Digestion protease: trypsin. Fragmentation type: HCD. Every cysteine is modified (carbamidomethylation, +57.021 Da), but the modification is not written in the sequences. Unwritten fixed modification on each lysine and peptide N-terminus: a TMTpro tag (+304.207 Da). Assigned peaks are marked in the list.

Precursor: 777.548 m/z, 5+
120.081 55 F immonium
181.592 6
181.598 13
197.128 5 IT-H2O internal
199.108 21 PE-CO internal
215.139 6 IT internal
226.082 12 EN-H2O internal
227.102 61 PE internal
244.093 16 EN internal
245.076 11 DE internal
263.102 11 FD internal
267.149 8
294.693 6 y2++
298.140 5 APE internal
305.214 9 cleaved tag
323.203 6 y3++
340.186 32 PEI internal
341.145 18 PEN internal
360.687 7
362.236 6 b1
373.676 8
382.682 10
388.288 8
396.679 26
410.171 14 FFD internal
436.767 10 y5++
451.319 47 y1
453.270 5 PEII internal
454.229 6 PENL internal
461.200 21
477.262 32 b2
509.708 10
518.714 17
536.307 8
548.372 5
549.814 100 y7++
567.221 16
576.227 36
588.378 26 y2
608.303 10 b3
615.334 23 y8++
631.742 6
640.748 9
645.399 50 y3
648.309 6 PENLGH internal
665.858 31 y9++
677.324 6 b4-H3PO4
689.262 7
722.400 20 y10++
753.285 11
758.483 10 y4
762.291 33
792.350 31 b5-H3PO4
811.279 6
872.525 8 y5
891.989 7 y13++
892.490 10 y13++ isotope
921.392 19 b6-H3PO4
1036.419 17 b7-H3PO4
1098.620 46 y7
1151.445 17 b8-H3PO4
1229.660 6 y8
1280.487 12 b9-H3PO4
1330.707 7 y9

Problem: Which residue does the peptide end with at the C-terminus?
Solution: The residue is lysine (K).

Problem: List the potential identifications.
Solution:
* GDMS[Phospho]DEDDENEFFDAPEIITMPENLGHK (firm, 99%)

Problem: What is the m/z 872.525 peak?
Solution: What appears at m/z 872.525 is y5, namely the last 5 residues (NLGHK), charge 1+.

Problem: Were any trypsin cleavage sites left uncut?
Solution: No site was missed.

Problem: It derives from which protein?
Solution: Oxysterol-binding protein 1 (Osbp, Q3B7Z2), residues 346 to 373.

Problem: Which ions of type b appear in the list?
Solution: b1, b2 and b3.